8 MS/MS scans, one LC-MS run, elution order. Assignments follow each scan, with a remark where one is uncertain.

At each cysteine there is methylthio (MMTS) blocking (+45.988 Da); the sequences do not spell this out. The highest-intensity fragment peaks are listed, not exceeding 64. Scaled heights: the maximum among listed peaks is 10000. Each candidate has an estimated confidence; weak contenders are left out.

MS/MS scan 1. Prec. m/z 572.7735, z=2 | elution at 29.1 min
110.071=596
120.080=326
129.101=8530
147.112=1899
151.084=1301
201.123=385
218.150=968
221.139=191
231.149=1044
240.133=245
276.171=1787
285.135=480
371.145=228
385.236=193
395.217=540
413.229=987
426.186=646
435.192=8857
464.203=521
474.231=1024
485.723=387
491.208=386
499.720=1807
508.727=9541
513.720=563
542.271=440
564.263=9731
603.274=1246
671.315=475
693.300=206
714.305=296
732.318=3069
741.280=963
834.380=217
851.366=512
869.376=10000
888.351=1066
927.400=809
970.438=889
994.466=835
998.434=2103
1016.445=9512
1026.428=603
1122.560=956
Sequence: unassigned

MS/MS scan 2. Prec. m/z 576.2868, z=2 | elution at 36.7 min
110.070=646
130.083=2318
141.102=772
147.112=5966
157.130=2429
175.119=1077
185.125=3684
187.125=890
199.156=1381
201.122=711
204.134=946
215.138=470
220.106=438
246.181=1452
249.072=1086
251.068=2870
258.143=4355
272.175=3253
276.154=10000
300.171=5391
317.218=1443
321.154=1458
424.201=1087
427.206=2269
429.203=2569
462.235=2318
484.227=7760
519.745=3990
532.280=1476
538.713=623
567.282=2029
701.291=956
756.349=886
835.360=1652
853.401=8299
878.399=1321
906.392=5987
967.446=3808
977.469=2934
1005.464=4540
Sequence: LANPSDGSAAVK and a sodium ion in place of a proton (+21.982 Da), position not fixed by the fragments
ID confidence: 0.90
Labelled peaks: 147.112: y1+, 246.181: y2+, 317.218: y3+, 756.349: y8+, 853.401: y9+, 427.206: y9++, 967.446: y10+, 484.227: y10++, 519.745: y11++, 835.360: b9+, 906.392: b10+, 1005.464: b11+, 258.143: y6-NH3++, 878.399: a10+, 977.469: a11+, 567.282: precursor-H2O++

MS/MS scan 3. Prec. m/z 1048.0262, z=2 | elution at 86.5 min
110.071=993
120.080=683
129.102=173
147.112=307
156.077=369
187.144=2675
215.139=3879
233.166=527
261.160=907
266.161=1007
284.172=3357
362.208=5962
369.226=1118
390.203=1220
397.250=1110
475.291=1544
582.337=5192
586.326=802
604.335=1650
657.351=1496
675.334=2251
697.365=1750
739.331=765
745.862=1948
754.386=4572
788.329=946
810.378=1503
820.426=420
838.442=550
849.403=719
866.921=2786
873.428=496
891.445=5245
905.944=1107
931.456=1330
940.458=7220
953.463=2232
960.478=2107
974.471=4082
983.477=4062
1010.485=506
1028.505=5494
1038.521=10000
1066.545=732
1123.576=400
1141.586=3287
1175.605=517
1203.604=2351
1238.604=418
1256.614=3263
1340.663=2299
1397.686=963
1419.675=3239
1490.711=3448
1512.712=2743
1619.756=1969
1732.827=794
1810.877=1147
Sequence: TIFLEAYDIHHGN(deam)GQLHK isolated at M+1
ID confidence: 0.90
Labelled peaks: 147.112: y1+, 284.172: y2+, 582.337: y5+, 697.365: y6+, 754.386: y7+, 891.445: y8+, 1028.505: y9+, 1141.586: y10+, 1256.614: y11+, 1419.675: y12+, 1490.711: y13+, 745.862: y13++, 1619.756: y14+, 810.378: y14++, 1732.827: y15+, 866.921: y15++, 940.458: y16++, 215.139: b2+, 362.208: b3+, 475.291: b4+, 604.335: b5+, 838.442: b7+, 953.463: b8+, 1066.545: b9+, 1203.604: b10+, 1340.663: b11+, 1397.686: b12+, 1512.712: b13+, 849.403: b15++, 1810.877: b16+, 905.944: b16++, 974.471: b17++, 129.102: y1-H2O+, 266.161: y2-H2O+, 1238.604: y11-H2O+, 931.456: y16-H2O++, 586.326: b5-H2O+, 820.426: b7-H2O+, 187.144: a2+, 1175.605: a10+, 1038.521: precursor-H2O++, 233.166: internal IF-CO, 261.160: internal IF, 390.203: internal FLE, 110.071: immonium H, 120.080: immonium F

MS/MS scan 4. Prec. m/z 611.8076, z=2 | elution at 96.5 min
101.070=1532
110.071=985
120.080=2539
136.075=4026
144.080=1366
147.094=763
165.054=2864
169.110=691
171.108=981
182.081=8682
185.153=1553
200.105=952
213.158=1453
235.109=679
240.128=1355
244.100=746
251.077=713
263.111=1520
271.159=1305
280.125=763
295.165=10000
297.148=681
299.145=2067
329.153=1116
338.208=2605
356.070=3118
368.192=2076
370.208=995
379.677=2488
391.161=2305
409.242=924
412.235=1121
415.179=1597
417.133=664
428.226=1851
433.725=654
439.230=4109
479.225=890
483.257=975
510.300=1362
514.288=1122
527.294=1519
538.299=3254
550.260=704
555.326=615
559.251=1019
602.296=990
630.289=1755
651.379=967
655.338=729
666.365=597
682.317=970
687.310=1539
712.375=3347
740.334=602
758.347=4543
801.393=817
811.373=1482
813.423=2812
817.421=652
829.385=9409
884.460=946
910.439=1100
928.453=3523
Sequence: FDQPAAGAAVLY
ID confidence: 0.99
Labelled peaks: 182.081: y1+, 295.165: y2+, 391.161: b3+, 559.251: b5+, 630.289: b6+, 687.310: b7+, 758.347: b8+, 829.385: b9+, 928.453: b10+, 740.334: b8-H2O+, 811.373: b9-H2O+, 910.439: b10-H2O+, 235.109: a2+, 602.296: a6+, 801.393: a9+, 200.105: internal AAG, 368.192: internal QPAA, 439.230: internal PAAGAA, 101.070: immonium Q, 120.080: immonium F, 136.075: immonium Y

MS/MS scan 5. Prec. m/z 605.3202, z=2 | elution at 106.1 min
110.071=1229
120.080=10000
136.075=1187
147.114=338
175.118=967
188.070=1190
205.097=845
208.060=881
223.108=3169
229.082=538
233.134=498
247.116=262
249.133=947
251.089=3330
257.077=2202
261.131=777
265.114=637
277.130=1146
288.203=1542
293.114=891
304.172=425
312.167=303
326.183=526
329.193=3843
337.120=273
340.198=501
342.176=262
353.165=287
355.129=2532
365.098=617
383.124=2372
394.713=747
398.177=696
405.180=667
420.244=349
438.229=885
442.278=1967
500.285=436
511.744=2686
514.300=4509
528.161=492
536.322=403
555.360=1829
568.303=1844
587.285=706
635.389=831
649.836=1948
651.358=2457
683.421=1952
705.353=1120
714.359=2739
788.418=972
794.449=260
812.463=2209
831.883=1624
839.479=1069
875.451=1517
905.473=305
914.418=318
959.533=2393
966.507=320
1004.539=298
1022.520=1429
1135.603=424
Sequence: SYFEQLLPGR
ID confidence: 0.90
Labelled peaks: 175.118: y1+, 329.193: y3+, 442.278: y4+, 555.360: y5+, 683.421: y6+, 812.463: y7+, 959.533: y8+, 312.167: y3-NH3+, 794.449: y7-H2O+, 223.108: a2+, 405.180: internal FEQ, 120.080: immonium F, 136.075: immonium Y

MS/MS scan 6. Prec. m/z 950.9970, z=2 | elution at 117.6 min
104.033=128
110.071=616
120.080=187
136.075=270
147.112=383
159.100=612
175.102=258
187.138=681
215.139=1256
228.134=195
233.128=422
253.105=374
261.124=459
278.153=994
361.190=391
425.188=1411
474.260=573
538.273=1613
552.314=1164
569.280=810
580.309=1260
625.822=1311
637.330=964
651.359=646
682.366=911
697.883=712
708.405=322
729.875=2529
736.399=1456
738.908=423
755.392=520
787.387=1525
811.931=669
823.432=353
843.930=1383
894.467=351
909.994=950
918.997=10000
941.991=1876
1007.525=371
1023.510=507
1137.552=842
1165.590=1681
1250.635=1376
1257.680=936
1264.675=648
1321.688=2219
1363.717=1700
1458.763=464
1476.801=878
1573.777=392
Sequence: TLIDHGVSAENIILM(ox)MK
ID confidence: 0.90
Lower-ranked matches: TLIDHGVSAENIILMM(ox)K - 0.10
Localization is not certain.
Labelled peaks for the first candidate: 147.112: y1+, 278.153: y2+, 425.188: y3+, 538.273: y4+, 651.359: y5+, 1007.525: y8+, 1165.590: y10+, 1264.675: y11+, 1321.688: y12+, 729.875: y13++, 1573.777: y14+, 787.387: y14++, 843.930: y15++, 215.139: b2+, 580.309: b5+, 637.330: b6+, 736.399: b7+, 823.432: b8+, 894.467: b9+, 1023.510: b10+, 1137.552: b11+, 569.280: b11++, 1250.635: b12+, 625.822: b12++, 1363.717: b13+, 682.366: b13++, 1476.801: b14+, 738.908: b14++, 261.124: y2-NH3+, 361.190: y3-CH4SO+, 1257.680: y12-CH4SO+, 755.392: y14-CH4SO++, 811.931: y15-CH4SO++, 552.314: a5+, 708.405: a7+, 918.997: precursor-CH4SO++, 941.991: precursor-H2O++, 228.134: internal NI, 110.071: immonium H

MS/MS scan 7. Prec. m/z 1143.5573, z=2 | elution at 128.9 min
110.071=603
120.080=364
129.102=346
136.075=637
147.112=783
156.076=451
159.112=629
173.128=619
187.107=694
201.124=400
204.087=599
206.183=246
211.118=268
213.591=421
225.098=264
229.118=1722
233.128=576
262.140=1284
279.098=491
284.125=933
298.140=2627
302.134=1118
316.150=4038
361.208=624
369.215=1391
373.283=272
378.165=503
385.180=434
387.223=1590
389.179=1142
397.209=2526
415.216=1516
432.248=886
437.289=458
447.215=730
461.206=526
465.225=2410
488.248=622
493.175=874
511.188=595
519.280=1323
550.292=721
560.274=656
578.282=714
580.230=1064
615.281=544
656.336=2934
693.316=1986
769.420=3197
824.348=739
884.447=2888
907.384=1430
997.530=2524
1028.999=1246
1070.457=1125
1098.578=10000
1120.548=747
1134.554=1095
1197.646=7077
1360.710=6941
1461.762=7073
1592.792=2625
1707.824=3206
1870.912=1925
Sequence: IDSVYDMTYVTLDIHSAVDK isolated at M+1
ID confidence: 0.99
Labelled peaks: 147.112: y1+, 262.140: y2+, 361.208: y3+, 432.248: y4+, 519.280: y5+, 656.336: y6+, 769.420: y7+, 884.447: y8+, 997.530: y9+, 1098.578: y10+, 1197.646: y11+, 1360.710: y12+, 1461.762: y13+, 1592.792: y14+, 1707.824: y15+, 1028.999: y18++, 229.118: b2+, 316.150: b3+, 415.216: b4+, 578.282: b5+, 693.316: b6+, 824.348: b7+, 129.102: y1-H2O+, 298.140: b3-H2O+, 397.209: b4-H2O+, 560.274: b5-H2O+, 907.384: b8-H2O+, 1070.457: b9-H2O+, 201.124: a2+, 387.223: a4+, 159.112: internal SV-CO, 187.107: internal SV, 225.098: internal HS, 279.098: internal YD, 284.125: internal DSV-H2O, 302.134: internal DSV, 378.165: internal VYD, 511.188: internal YDMT, 110.071: immonium H, 136.075: immonium Y

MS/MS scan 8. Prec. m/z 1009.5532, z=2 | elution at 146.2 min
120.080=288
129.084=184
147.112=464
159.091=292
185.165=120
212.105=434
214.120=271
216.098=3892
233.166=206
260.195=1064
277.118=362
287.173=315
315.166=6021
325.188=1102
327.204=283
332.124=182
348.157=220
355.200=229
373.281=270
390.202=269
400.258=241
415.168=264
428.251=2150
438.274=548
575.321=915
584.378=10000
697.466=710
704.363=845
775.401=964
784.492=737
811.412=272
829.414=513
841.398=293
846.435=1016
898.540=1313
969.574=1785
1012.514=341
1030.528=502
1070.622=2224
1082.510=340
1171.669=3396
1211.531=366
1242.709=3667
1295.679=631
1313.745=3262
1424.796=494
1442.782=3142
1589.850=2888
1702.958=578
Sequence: TNVLFEAATTANSIPNILK isolated at M+1
ID confidence: 0.99
Labelled peaks: 147.112: y1+, 260.195: y2+, 373.281: y3+, 584.378: y5+, 697.466: y6+, 784.492: y7+, 898.540: y8+, 969.574: y9+, 1070.622: y10+, 1171.669: y11+, 1242.709: y12+, 1313.745: y13+, 1442.782: y14+, 1589.850: y15+, 216.098: b2+, 315.166: b3+, 428.251: b4+, 575.321: b5+, 704.363: b6+, 775.401: b7+, 846.435: b8+, 829.414: b8-NH3+, 1030.528: b10-H2O+, 287.173: a3+, 400.258: a4+, 212.105: internal PN, 214.120: internal NV, 277.118: internal FE, 325.188: internal IPN, 327.204: internal NVL, 348.157: internal FEA, 390.202: internal LFE, 438.274: internal IPNI, 120.080: immonium F

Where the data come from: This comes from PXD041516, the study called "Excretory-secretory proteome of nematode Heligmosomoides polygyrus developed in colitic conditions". Source species: Heligmosomoides polygyrus bakeri. L4 larvae collected 6 days post infection, cultured in vitro by sex; excretory-secretory proteins trypsin digested; LC-MS/MS on LTQ Orbitrap Elite (HCD); Mascot search against NCBInr Nematoda. Sample details: material: excretory-secretory products; time: L4 stage (6 days post infection). The sample was digested using trypsin. Instrument for these spectra: LTQ Orbitrap Elite.